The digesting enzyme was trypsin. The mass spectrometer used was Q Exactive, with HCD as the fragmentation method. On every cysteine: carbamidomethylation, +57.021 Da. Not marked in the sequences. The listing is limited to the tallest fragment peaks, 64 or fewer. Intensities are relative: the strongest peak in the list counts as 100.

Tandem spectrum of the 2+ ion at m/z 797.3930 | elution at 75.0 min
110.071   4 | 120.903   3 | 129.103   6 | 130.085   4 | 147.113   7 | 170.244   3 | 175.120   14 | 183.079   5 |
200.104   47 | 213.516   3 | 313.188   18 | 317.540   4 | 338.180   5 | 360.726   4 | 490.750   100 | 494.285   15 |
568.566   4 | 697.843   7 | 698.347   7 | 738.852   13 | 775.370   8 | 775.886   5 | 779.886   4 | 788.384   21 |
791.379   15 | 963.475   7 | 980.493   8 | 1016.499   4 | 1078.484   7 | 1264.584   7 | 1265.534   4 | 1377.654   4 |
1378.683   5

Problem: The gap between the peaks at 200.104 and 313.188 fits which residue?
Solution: The two peaks differ by 113.084; this matches leucine or isoleucine (L/I), residue mass 113.084.

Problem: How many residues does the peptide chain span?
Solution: Number of residues: 13.

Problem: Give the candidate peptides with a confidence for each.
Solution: AQIWDTAGQERYR
Match probability: 99%

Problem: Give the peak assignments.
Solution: {"y1": 175.120, "y2": 338.180, "y3": 494.285, "y8": 980.493, "y8^2": 490.750, "y11^2": 697.843, "b2": 200.104, "b3": 313.188, "y6-NH3": 791.379, "y8-NH3": 963.475, "y9-NH3": 1078.484, "y10-NH3": 1264.584, "y11-NH3": 1377.654, "b2-NH3": 183.079, "parent-H2O^2": 788.384, "y11^2+i": 698.347}

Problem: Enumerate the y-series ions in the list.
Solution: y1, y2, y3, y8 and y11.

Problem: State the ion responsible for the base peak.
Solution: Peak at m/z 490.750, assigned y8^2: the last 8 residues (TAGQERYR), charge 2+.

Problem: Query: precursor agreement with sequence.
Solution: The theoretical value, m/z 797.3921, yields a relative error of +1.2 ppm.